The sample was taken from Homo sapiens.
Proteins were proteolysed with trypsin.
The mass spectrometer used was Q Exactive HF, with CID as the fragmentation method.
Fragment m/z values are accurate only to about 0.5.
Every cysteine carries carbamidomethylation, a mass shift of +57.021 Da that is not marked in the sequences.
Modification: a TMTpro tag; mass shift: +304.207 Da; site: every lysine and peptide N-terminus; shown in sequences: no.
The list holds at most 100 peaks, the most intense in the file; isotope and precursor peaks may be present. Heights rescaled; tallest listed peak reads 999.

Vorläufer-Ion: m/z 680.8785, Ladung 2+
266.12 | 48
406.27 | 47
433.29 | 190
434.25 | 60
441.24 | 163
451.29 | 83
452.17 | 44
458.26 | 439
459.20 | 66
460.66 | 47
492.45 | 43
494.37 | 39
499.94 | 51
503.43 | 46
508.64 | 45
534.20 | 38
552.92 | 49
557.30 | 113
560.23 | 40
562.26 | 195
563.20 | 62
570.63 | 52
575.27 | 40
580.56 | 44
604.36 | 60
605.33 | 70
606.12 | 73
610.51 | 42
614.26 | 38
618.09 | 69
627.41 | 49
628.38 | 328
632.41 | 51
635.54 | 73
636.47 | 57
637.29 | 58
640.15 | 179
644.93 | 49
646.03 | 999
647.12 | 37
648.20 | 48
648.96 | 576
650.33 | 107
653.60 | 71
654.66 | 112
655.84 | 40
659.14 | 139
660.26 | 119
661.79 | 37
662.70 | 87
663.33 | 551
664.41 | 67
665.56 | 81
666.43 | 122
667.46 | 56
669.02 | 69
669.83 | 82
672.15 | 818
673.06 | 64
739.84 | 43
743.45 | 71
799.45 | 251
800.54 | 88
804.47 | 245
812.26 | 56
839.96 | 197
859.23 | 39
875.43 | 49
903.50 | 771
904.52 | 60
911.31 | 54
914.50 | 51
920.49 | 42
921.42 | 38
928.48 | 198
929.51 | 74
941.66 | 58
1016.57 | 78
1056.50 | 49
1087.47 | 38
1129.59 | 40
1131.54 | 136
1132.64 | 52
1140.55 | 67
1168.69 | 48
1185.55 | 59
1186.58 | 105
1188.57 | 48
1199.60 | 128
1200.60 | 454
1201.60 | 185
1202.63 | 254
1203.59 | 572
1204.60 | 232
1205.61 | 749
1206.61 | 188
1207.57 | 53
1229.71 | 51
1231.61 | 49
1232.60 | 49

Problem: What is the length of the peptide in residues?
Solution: Peptide length = 9 residues.

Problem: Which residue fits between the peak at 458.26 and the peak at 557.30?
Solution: With a residue mass of 99.07, valine (V) matches the gap of 99.04.

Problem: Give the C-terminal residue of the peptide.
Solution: It is arginine (R).

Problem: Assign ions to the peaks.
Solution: b1 (433.29), b1 M+1 (434.25), y4-NH3 (441.24), y4 (458.26), y4 M+1 (459.20), y5 (557.30), b2 (562.26), b2 M+1 (563.20), precursor-H2O 2+ (672.15), y7 (799.45), y7 M+1 (800.54), b4 (804.47), b5 (903.50), b5 M+1 (904.52), y8 (928.48), y8 M+1 (929.51), b8-H2O (1168.69), b8 (1186.58)

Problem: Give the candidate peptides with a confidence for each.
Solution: QENQVPSVR
Estimated probability: 98%

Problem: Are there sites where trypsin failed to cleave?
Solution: The peptide contains none.